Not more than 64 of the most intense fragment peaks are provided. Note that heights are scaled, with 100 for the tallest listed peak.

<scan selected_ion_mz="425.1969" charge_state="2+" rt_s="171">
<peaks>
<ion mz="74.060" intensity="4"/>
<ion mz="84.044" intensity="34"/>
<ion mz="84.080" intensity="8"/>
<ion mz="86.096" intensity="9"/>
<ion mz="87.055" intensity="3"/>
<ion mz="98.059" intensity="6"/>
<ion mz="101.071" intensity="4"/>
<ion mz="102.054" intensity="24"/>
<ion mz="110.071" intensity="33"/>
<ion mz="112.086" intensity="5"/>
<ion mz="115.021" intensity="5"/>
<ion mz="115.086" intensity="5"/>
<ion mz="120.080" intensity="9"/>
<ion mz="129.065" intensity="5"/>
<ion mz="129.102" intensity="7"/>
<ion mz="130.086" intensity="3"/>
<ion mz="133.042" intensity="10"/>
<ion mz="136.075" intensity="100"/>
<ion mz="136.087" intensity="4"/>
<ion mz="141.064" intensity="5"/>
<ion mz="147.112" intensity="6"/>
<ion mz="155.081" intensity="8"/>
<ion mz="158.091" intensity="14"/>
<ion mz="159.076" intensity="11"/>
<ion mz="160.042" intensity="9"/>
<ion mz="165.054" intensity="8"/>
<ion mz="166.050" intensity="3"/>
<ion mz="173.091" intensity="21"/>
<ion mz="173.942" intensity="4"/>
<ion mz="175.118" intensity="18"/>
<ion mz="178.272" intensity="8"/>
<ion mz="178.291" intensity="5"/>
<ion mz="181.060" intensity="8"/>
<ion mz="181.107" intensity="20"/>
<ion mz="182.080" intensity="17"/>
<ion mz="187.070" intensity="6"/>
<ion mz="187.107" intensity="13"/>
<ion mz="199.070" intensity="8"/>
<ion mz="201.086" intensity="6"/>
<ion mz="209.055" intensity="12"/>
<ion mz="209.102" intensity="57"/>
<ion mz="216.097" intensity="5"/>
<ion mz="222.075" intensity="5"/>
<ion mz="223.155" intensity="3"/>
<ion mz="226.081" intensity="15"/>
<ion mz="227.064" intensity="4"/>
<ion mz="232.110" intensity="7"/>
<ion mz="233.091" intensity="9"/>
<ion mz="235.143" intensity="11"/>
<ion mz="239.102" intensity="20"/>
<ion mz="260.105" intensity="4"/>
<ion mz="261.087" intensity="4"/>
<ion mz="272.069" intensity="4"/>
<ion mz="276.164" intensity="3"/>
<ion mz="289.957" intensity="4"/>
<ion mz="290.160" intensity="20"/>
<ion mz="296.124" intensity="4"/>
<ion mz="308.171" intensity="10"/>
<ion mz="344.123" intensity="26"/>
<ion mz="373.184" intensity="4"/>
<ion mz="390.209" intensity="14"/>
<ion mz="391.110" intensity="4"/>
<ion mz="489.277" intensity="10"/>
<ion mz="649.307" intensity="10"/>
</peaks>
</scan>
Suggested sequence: AEC(+57.02)VNTR - 80%
Neutral mass: 848.379 Da
Interpreted peaks: 84.044 (imm E-H2O) | 102.054 (imm E) | 173.091 (a2) | 175.118 (y1) | 158.091 (y1-NH3) | 390.209 (y3) | 489.277 (y4) | 133.042 (imm C(cam)) | 649.307 (y5) | 201.086 (b2) | 112.086 (imm R-NH3) | 373.184 (y3-NH3) | 74.060 (imm T) | 87.055 (imm N) | 276.164 (y2)

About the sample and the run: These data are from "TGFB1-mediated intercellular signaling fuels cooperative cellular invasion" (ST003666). Sample from Homo sapiens. Sample conditions: material: conditioned medium; strain: follower subpopulation. Proteins were proteolysed with trypsin. Setup: Thermo Orbitrap Fusion Lumos Tribrid, HCD.